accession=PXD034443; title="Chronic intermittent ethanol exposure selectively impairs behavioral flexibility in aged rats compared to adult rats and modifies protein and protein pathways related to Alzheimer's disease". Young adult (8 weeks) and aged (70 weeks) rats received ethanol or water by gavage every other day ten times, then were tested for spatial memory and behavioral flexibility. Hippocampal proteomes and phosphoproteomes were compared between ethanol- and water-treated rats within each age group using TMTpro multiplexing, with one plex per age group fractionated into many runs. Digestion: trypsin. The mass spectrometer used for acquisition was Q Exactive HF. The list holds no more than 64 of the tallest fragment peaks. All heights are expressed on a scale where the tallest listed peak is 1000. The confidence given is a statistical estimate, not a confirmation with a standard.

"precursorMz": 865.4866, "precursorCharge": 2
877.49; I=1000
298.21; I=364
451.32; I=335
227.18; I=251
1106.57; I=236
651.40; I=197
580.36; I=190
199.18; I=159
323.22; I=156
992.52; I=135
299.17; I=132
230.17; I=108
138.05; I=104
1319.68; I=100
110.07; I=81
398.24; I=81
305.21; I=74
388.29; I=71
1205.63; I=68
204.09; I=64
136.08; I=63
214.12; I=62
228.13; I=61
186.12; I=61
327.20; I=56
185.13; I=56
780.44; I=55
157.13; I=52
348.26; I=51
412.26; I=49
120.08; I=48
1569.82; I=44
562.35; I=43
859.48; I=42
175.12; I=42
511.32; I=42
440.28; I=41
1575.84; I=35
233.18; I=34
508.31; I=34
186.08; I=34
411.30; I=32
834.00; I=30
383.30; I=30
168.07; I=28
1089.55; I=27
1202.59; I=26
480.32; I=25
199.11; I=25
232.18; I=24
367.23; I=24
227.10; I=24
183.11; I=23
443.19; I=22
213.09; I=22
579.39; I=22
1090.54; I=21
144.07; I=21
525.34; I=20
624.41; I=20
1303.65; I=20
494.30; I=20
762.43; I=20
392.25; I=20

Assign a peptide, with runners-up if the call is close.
{"IIAINVNDPEAEK(tmtpro)": "high"}

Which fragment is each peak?
int(IA-CO) 157.13, int(IA) 185.13, int(NV-CO) 186.12, int(PE-CO) 199.11, a2 199.18, int(DP) 213.09, int(NV) 214.12, int(PE) 227.10, b2 227.18, int(IN) 228.13, b3 298.21, int(AIN) 299.17, whole tag 305.21, int(INV) 327.20, a4 383.30, int(AINV) 398.24, b4 411.30, int(IAIN) 412.26, int(NVND) 443.19, y1 451.32, b5-NH3 508.31, b5 525.34, y2-H2O 562.35, y2 580.36, b6 624.41, y3 651.40, y4-H2O 762.43, y4 780.44, y5-H2O 859.48, y5 877.49, y6 992.52, y7-NH3 1089.55, y7 1106.57, y8 1205.63, y9 1319.68

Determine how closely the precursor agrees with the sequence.
We calculate m/z 865.4864, so the error is +0.2 ppm.

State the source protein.
inorganic diphosphatase (Ppa2, D4A830), residues 199 to 211.

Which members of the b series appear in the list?
b2, b3, b4, b5 and b6.